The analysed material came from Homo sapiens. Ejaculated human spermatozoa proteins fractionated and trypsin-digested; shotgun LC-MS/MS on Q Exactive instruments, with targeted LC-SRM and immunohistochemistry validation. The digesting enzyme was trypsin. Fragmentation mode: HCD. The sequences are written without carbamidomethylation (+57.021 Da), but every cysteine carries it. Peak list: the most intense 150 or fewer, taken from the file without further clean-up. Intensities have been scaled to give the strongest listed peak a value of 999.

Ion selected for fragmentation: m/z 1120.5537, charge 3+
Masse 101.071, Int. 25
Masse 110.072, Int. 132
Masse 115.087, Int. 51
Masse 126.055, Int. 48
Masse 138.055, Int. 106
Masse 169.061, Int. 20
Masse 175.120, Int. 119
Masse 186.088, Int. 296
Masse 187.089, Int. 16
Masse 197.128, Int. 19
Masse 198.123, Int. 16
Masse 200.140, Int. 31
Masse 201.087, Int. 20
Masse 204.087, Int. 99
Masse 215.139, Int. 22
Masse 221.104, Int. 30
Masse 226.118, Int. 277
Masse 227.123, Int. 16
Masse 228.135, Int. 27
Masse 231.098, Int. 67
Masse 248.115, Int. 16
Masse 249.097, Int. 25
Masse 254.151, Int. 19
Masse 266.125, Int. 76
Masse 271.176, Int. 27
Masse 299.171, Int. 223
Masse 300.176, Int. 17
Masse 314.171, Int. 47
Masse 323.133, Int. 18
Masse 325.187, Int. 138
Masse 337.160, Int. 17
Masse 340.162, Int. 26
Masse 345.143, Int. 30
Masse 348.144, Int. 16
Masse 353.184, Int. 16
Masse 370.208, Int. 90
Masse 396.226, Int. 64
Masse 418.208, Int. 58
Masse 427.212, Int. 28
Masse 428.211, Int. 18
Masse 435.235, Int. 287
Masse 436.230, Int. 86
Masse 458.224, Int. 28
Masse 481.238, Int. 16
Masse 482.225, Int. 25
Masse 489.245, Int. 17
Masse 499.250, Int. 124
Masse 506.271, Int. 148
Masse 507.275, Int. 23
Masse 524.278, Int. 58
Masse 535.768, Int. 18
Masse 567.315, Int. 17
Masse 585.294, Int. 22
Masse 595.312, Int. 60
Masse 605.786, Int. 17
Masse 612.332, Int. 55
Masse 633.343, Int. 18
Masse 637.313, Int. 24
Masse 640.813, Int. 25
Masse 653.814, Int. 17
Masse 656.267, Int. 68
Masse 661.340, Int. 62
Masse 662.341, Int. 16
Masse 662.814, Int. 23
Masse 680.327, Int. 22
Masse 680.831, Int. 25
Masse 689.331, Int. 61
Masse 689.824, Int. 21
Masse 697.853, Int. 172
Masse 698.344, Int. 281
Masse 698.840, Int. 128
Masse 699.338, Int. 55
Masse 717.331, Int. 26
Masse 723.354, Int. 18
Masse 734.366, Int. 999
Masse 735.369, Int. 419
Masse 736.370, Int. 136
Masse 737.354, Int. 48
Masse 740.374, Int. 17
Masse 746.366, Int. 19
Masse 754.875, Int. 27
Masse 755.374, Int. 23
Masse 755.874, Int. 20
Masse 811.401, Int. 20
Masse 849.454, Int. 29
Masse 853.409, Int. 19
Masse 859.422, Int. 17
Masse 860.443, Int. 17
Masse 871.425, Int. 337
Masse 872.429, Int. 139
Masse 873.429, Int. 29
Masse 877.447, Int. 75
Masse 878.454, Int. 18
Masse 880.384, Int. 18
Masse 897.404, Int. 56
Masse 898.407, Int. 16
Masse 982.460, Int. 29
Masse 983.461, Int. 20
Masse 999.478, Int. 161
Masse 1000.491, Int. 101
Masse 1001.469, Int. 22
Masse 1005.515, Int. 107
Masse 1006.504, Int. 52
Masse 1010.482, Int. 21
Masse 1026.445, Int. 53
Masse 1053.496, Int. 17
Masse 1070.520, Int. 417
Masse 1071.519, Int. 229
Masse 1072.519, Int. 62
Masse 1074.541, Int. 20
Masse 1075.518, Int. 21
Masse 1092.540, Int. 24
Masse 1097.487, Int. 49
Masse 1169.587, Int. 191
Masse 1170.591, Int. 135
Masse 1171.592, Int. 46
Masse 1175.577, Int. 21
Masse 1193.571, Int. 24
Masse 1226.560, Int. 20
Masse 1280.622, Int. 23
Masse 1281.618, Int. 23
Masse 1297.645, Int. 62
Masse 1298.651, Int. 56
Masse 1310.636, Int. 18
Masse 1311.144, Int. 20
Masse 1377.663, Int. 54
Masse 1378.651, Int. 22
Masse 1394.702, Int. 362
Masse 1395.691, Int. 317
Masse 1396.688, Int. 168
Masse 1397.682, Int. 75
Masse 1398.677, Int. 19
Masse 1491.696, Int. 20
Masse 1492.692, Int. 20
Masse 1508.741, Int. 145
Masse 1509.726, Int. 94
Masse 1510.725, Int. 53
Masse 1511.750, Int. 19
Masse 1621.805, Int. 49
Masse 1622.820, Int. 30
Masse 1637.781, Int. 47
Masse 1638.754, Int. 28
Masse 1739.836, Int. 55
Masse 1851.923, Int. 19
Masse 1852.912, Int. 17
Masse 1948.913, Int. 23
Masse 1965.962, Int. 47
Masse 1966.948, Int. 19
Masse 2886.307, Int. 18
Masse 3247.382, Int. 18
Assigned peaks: imm. Q 101.071; imm. H 110.072; b2-NH3 169.061; y1 175.120; b2 186.088; b2 M+1 187.089; int LT-H2O 197.128; int PQ-CO 198.123; int NL-CO 200.140; int AE 201.087; int LT 215.139; int PQ 226.118; int PQ M+1 227.123; int NL 228.135; int TE 231.098; int QH 266.125; a3 271.176; b3 299.171; b3 M+1 300.176; int LAE 314.171; int PQV 325.187; int AQH 337.160; int NPQ 340.162; int TEN 345.143; b4-NH3 353.184; b4 370.208; int PQVA 396.226; y3-NH3 418.208; int NLAE 428.211; y3 435.235; int VAQH 436.230; int LTEN 458.224; b5-H2O 481.238; b5-NH3 482.225; y4-NH3 489.245; b5 499.250; y4 506.271; y4 M+1 507.275; y9 2+ 535.768; y10 2+ 585.294; b6-NH3 595.312; b6 612.332; y5 637.313; b12 2+ 640.813; int PQVAQH 661.340; int PQVAQH M+1 662.341; b13-H2O 2+ 689.331; y12 2+ 697.853; y6-NH3 717.331; b7-NH3 723.354; y6 734.366; y6 M+1 735.369; y6 M+2 736.370; b14-NH3 2+ 746.366; b14 2+ 754.875; b14 2+ M+1 755.374; b14 2+ M+2 755.874; b15 2+ 811.401; a8 849.454; b16-NH3 2+ 853.409; b8-NH3 860.443; y7 871.425; y7 M+1 872.429; y7 M+2 873.429; b8 877.447; b8 M+1 878.454; y8-NH3 982.460; y8-NH3 M+1 983.461; y8 999.478; b9 1005.515; y9-NH3 1053.496; y9 1070.520; y9 M+1 1071.519; y9 M+2 1072.519; b10-H2O 1074.541; b10-NH3 1075.518; b10 1092.540; y10 1169.587; y10 M+1 1170.591; y10 M+2 1171.592; b11-H2O 1175.577; b11 1193.571; b12 1280.622; b12 M+1 1281.618; y11 1297.645; y11 M+1 1298.651; y23 2+ 1310.636; y23 2+ M+1 1311.144; b13-H2O 1377.663; y12 1394.702; b14-NH3 1491.696; b14-NH3 M+1 1492.692; b14 1508.741; b28 2+ 1511.750; b15 1621.805; b15 M+1 1622.820; y14 1637.781; b17 1851.923; b17 M+1 1852.912; b18-NH3 1948.913; b18 1965.962
Peptide call: ANLAEIQHQSTSDLLTENPQVAQHPMAPYR (0.99)
PTMs: none
Formula: C144H227N43O48S
Precursor mass error: +0.8 ppm
Bond coverage: 27 of 29
Protein: RIB43A-like with coiled-coils protein 1 (RIBC1, Q8N443)
Neutral mass: 3358.639 Da
Stretches of unproven order: A1-N2, D13-L14